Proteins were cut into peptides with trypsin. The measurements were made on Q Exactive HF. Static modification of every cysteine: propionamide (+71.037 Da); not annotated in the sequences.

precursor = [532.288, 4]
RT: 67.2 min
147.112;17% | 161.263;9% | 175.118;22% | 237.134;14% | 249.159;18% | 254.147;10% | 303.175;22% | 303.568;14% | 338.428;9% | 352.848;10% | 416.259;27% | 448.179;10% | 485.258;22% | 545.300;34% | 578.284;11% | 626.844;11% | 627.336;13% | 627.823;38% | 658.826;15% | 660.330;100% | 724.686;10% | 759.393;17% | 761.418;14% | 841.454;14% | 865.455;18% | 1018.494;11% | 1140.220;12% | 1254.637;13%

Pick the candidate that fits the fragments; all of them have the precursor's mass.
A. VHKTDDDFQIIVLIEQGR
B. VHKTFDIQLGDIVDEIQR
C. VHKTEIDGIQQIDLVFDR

Best fit: B

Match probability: 99%
Ions assigned:
y1	175.118
b2	237.134
y2	303.175
y3	416.259
b8++	485.258
y4	545.300
b11++	627.823
y5	660.330
y6	759.393
b7	841.454
b11	1254.637